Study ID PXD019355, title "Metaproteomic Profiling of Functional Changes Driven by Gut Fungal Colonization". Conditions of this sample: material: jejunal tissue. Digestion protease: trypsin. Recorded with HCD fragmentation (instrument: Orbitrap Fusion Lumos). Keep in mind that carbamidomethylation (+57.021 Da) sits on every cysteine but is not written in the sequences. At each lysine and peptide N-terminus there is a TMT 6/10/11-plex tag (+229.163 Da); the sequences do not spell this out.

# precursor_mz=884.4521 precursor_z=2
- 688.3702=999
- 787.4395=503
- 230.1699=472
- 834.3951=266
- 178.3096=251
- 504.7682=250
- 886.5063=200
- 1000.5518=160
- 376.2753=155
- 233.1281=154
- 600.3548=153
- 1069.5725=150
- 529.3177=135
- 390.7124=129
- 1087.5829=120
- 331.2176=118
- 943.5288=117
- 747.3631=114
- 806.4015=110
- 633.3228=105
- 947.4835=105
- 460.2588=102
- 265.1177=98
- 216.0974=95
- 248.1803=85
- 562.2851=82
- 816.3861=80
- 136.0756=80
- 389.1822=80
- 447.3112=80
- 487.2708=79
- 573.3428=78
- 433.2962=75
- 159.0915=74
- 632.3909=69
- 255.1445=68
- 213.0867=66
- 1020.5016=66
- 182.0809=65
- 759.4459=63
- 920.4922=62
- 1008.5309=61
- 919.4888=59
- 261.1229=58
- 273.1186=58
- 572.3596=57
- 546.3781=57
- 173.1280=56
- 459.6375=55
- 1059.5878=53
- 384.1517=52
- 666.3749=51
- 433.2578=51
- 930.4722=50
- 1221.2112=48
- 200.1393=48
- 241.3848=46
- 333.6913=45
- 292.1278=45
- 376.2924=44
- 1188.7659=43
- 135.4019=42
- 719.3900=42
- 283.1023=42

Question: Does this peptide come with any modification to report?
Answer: None.

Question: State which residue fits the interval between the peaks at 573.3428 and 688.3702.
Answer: Difference 115.0274, in line with aspartate (D) (residue mass 115.0269).

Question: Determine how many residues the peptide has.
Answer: Length: 15 residues.

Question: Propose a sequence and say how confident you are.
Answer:
#1 TELDVVGGSVQGNTY	0.99

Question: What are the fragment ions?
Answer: 688.3702 is b4, 787.4395 is b5, 230.1699 is intact tag, 886.5063 is b6, 1000.5518 is b8, 1069.5725 is b9-H2O, 1087.5829 is b9, 331.2176 is b1, 943.5288 is b7, 460.2588 is b2, 265.1177 is y2-H2O, 136.0756 is immonium Y, 573.3428 is b3, 182.0809 is y1, 759.4459 is a5, 273.1186 is internal GNT, 1059.5878 is a9

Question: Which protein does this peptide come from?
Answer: Beta-1,4 N-acetylgalactosaminyltransferase 2 (B4galnt2, Q09199), residues 365 to 379.

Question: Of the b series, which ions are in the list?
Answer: b1, b2, b3, b4, b5, b6, b7, b8 and b9.

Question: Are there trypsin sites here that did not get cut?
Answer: No missed sites.